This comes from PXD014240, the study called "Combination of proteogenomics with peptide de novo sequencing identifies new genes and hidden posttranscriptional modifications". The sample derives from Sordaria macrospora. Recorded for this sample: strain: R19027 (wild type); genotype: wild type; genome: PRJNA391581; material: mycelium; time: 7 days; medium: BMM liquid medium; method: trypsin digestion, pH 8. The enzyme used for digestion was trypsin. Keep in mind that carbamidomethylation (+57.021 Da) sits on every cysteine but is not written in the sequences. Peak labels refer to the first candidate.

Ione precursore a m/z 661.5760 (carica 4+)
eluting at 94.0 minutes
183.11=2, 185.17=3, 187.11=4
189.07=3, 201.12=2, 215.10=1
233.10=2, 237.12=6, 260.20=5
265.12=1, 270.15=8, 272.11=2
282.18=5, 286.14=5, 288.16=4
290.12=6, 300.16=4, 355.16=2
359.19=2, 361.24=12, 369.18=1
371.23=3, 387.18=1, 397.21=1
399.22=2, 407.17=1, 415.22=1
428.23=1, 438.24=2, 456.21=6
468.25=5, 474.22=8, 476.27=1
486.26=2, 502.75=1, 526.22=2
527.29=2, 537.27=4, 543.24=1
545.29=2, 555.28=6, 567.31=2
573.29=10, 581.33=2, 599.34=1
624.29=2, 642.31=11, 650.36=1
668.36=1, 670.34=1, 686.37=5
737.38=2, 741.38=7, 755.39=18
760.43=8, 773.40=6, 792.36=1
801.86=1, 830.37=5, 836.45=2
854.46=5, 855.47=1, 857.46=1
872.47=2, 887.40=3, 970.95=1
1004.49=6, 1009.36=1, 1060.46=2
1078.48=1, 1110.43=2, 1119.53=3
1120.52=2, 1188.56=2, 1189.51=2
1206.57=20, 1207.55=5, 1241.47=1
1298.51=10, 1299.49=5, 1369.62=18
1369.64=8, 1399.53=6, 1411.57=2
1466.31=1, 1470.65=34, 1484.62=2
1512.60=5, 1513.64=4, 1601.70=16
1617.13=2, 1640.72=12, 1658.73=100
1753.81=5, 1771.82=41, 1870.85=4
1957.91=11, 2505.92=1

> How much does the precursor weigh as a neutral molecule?
It comes to 2642.275 Da, via (m/z − 1.00728) × 4.

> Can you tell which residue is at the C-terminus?
Lysine (K)

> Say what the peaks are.
SV internal	187.11
GM internal	189.07
SL internal	201.12
DV internal	215.10
MT internal	233.10
TY-CO internal	237.12
y2	260.20
TY internal	265.12
b3-H2O	270.15
GMT-H2O internal	272.11
ADV internal	286.14
b3	288.16
GMT internal	290.12
LAD internal	300.16
b4	359.19
y3	361.24
LADV internal	399.22
DVLS internal	415.22
y7^2	438.24
b5-H2O	456.21
b5	474.22
y4	476.27
y8^2	502.75
a6	545.29
b6-H2O	555.28
b6	573.29
y16^3	624.29
b7-H2O	668.36
b7	686.37
b8-H2O	755.39
y6	760.43
b8	773.40
y13-H2O^2	792.36
b9-H2O	854.46
y7-H2O	857.46
b9	872.47
y17-NH3^2	970.95
y8	1004.49
y9	1119.53
y10-H2O	1188.56
y10-NH3	1189.51
y10	1206.57
y11	1369.62
y12	1470.65
y13	1601.70
y14-H2O	1640.72
y14	1658.73
y15-H2O	1753.81
y15	1771.82
y16	1870.85
y17	1957.91

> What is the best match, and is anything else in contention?
SSLADVLSVIGMTYSDEDRQDTLK
Assignment confidence: high, 99%